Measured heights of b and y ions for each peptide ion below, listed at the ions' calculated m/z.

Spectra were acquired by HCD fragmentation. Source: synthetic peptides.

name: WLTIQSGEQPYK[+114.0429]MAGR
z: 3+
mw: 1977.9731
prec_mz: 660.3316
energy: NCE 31
mass: [175.119,232.140,300.171,303.178,401.218,434.218,468.740,669.317,676.356,733.346,789.888,839.419,840.412,896.954,936.472,1064.531,1250.595,1337.627]
y: [13,15,29,15,15,28,46,6,29,13,5,21,20,8,100,21,12,17]
annotation: ["y1","y2","b2","y3","b3","y4","y7^2+","y11^2+","y5","y12^2+","y13^2+","y6","y14^2+","y15^2+","y7","y8","y10","y11"]

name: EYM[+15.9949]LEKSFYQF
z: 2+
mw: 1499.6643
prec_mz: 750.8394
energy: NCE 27
mass: [166.086,293.113,294.145,440.149,457.208,553.233,604.277,604.786,668.300,682.275,691.309,810.370,819.404,897.402,948.446,1044.471,1061.530,1207.534,1208.566,1335.593]
y: [100,35,90,84,29,26,10,6,6,39,6,10,65,32,68,77,94,58,65,6]
annotation: ["y1","b2","y2","b3","y3","b4","y4","y9^2+","b10^2+","b5","y5","b6","y6","b7","y7","b8","y8","b9","y9","b10"]

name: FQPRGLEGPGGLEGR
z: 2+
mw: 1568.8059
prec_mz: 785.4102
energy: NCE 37
mass: [175.119,232.140,276.134,361.183,443.233,529.288,548.780,586.310,588.310,647.847,685.363,699.394,742.384,828.436,871.427,885.458,984.511,1039.532,1041.532,1096.553,1209.637,1294.686,1338.680,1395.702]
y: [46,96,35,6,4,17,3,5,5,41,25,4,100,54,31,23,15,4,61,27,14,4,26,11]
annotation: ["y1","y2","b2","y3","b8^2+","b4","b11^2+","b5","y6","y13^2+","y7","b6","y8","b7","y9","b8","y10","b10","y11","b11","b12","y13","b13","b14"]

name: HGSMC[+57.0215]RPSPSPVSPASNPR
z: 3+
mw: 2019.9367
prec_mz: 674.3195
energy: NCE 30
mass: [195.088,272.172,321.172,457.192,462.749,544.284,549.234,641.337,647.295,690.811,728.369,804.899,870.419,875.393,913.935,924.490,942.446,1097.462,1108.575]
y: [34,3,2,4,11,3,17,20,14,19,21,8,11,3,41,13,100,3,3]
annotation: ["b2","y2","y6^2+","b8^2+","y9^2+","y5","b10^2+","y6","b12^2+","b13^2+","y7","y15^2+","y16^2+","b17^2+","y17^2+","y9","y18^2+","b10","y11"]

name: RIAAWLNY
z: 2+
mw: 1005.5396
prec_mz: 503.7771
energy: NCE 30
mass: [182.081,270.192,296.124,299.677,341.230,356.219,409.208,412.267,598.346,711.430,825.473]
y: [31,2,21,11,5,2,2,23,100,57,35]
annotation: ["y1","b2","y2","b5^2+","b3","b6^2+","y3","b4","b5","b6","b7"]

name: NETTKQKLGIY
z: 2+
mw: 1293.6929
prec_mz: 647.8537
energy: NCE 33
mass: [182.081,244.093,295.165,345.140,352.187,425.263,446.188,465.271,472.264,475.787,500.775,526.311,557.317,574.283,590.832,593.366,702.342,721.424,830.437,849.519,943.521,950.567,1000.542,1051.615,1113.626]
y: [52,100,21,22,5,9,4,5,6,10,16,37,9,4,13,26,13,19,6,21,8,19,11,19,2]
annotation: ["y1","b2","y2","b3","y3","y7^2+","b4","y4","b8^2+","y8^2+","b9^2+","y9^2+","b10^2+","b5","y10^2+","y5","b6","y6","b7","y7","b8","y8","b9","y9","b10"]

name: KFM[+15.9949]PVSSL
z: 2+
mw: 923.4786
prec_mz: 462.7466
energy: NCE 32
mass: [132.102,219.134,276.171,306.166,310.167,353.683,423.206,502.287,520.259,619.327,706.359,793.391]
y: [100,75,4,12,2,4,67,26,13,42,25,24]
annotation: ["y1","y2","b2","y3","b5^2+","b6^2+","b3","y5","b4","b5","b6","b7"]

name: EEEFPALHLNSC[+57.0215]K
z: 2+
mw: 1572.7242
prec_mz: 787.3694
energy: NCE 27
mass: [147.113,259.092,307.143,388.135,394.175,508.218,520.271,535.203,593.805,621.302,658.327,722.848,758.361,816.377,871.445,942.483,953.436,1039.535,1066.520,1180.563,1186.604,1315.646]
y: [8,12,4,38,6,11,44,7,26,12,9,6,22,4,10,12,3,100,3,3,18,6]
annotation: ["y1","b2","y2","b3","y3","y4","y9^2+","b4","y10^2+","y5","y11^2+","y12^2+","y6","b7","y7","y8","b8","y9","b9","b10","y10","y11"]

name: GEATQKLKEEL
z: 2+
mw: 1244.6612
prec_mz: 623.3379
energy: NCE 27
mass: [132.102,187.071,258.108,261.145,359.156,390.187,428.748,444.263,487.215,493.269,494.787,518.282,530.306,557.791,594.827,615.310,631.366,728.394,759.461,856.489,887.520,985.531,988.567,1059.604,1114.574]
y: [10,38,22,9,16,9,2,3,9,21,27,25,75,100,7,14,22,38,28,22,16,23,19,16,4]
annotation: ["y1","b2","b3","y2","b4","y3","b8^2+","y7^2+","b5","b9^2+","y8^2+","y4","y9^2+","b10^2+","y10^2+","b6","y5","b7","y6","b8","y7","b9","y8","y9","b10"]